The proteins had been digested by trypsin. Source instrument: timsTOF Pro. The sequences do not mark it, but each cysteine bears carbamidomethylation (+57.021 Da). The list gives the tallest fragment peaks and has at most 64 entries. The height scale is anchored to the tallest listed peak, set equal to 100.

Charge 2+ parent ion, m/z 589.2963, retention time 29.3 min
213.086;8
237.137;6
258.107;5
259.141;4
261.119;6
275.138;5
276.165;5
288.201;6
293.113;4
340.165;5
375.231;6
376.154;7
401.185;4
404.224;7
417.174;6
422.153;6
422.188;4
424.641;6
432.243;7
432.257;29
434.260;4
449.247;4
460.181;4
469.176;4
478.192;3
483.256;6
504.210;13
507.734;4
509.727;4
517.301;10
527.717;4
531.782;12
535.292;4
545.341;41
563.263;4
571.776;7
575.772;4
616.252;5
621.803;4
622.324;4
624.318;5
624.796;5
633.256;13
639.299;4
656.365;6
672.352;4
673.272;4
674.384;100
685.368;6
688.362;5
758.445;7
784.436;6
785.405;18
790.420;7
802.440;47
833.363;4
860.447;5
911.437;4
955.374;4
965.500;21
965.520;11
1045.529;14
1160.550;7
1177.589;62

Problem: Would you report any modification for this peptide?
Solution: No reportable modification.

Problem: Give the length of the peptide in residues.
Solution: Residue count: 10.

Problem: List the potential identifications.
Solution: DPYQELGVTR
Certainty: 99%

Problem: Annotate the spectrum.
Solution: 213.09 [b2+]; 258.11 [int(QE)]; 259.14 [y2-NH3+]; 276.17 [y2+]; 375.23 [y3+]; 376.15 [b3+]; 432.26 [y4+]; 483.26 [y8++]; 504.21 [b4+]; 531.78 [y9++]; 545.34 [y5+]; 633.26 [b5+]; 656.37 [y6-H2O+]; 674.38 [y6+]; 784.44 [y7-H2O+]; 785.41 [y7-NH3+]; 802.44 [y7+]; 965.50 [y8+]; 1045.53 [y9-NH3+]; 1177.59 [precursor+]